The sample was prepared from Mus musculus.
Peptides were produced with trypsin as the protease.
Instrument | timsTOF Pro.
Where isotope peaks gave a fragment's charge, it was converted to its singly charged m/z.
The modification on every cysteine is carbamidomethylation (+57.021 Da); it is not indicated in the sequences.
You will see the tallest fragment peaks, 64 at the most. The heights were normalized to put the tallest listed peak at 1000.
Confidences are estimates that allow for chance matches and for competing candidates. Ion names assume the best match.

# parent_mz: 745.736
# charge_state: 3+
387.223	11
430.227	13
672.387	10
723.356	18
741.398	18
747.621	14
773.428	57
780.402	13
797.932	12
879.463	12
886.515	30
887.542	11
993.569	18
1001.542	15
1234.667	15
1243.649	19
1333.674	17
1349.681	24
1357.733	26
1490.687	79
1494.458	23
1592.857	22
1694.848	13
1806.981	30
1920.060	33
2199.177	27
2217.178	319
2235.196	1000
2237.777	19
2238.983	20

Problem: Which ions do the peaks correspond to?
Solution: 672.387 y5 | 773.428 y6 | 387.223 y6^2+ | 886.515 y7 | 1001.542 y8 | 1243.649 y10 | 1592.857 y13 | 1806.981 y14 | 1920.060 y15 | 780.402 b5 | 879.463 b6 | 1234.667 b9 | 1349.681 b10 | 2235.196 precursor

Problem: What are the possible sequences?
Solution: EWIK[hydroxyisobutyryl]HVLNQDLTFQHIK (high)

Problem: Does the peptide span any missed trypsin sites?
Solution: No, none.